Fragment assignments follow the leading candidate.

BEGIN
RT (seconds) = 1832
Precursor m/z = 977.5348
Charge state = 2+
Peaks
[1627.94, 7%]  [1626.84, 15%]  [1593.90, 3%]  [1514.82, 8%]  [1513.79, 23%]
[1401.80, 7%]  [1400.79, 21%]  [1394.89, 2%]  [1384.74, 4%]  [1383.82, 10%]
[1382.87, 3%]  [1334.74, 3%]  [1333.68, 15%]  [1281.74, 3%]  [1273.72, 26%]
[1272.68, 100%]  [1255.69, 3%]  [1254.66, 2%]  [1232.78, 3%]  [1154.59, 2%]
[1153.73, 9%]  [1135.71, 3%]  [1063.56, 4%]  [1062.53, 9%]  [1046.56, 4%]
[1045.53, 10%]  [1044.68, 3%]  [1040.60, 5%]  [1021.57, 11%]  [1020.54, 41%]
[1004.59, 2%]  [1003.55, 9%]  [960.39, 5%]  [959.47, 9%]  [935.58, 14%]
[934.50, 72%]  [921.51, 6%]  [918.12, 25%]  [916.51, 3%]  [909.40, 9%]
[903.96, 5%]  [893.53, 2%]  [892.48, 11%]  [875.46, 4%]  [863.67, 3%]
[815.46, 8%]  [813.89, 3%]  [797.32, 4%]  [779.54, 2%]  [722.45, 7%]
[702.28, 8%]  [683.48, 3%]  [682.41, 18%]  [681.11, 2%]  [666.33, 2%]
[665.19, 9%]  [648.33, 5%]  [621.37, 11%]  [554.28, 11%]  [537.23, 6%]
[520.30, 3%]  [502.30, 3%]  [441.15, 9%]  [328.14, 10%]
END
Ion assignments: y5 621.37, y6 +T 722.45, y8 +PD 934.50, y9 +Q 1062.53, y11 +PL 1272.68, y12 +Q 1400.79, y13 +L 1513.79, y14 +I 1626.84, y14 2+ 813.89, y15 2+ +V 863.67, b3 +NNV 328.14, b4 +I 441.15, b5 +L 554.28, b6 +Q 682.41, b7 +P 779.54, b8 +L 892.48, b9 +Q 1020.54, b11 +PD 1232.78, b12 +T 1333.68, b14 +PY 1593.90, b16 2+ +KI 918.12, y8-H2O 916.51, y9-NH3 1045.53, y11-H2O 1254.66, y11-NH3 1255.69, b5-NH3 537.23, b8-NH3 875.46, b9-NH3 1003.55, b6 isotope 683.48, b8 isotope 893.53, y8 isotope 935.58, b9-NH3 isotope 1004.59, b9 isotope 1021.57, y9-NH3 isotope 1046.56, y9 isotope 1063.56, y11 isotope 1273.72, b12 isotope 1334.74, y12 isotope 1401.80, y13 isotope 1514.82, y14 isotope 1627.94
Top hit: NNVILQPLQPDTPYKIT
Reliability: confident
Elemental formula: C89H144N22O27
Source protein: Collagen alpha-1(XII) chain (COL12A1, Q99715)
Protein positions: 2078-2094
Protein's organism: Homo sapiens

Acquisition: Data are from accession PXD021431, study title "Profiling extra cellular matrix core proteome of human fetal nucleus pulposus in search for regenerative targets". The origin of the sample is Homo sapiens. Sample details: material: nucleus pulposus tissue; extract: total protein (RIPA and 2% SDS), SDS-PAGE pre-fractionated. The protease here was trypsin. How were the spectra acquired? On LTQ Orbitrap Velos, using CID. Fragment tolerance: 0.5 m/z.